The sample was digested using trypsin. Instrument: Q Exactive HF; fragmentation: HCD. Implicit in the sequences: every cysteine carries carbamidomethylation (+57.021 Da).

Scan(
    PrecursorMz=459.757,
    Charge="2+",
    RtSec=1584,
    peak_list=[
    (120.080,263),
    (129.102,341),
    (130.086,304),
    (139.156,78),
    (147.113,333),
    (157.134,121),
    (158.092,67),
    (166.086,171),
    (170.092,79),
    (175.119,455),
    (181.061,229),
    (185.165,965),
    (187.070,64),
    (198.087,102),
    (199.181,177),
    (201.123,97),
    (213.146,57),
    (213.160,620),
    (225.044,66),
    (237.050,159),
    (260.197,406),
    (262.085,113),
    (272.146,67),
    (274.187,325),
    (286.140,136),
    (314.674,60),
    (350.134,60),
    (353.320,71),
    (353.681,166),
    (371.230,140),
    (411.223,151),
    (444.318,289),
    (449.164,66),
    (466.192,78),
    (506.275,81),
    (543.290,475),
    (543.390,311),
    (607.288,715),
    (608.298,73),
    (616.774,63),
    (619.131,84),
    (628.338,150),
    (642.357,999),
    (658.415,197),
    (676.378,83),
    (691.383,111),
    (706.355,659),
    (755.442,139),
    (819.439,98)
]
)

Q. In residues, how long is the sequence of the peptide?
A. Number of residues: 8.

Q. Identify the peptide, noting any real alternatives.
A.
* VLVM(ox)GEVR [very high, 99%]

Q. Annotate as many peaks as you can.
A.
  175.119 y1
  274.187 y2
  607.288 y5
  706.355 y6
  353.681 y6^2
  819.439 y7
  213.160 b2
  158.092 y1-NH3
  543.290 y5-CH4SO
  642.357 y6-CH4SO
  755.442 y7-CH4SO
  185.165 a2
  286.140 int. GEV

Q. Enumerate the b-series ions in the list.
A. b2.

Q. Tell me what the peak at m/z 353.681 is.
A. The peak at m/z 353.681 comes from y6^2, that is, the last 6 residues (VMGEVR), charge 2+.

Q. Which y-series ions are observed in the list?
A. y1, y2, y5, y6 and y7.

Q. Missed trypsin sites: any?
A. No.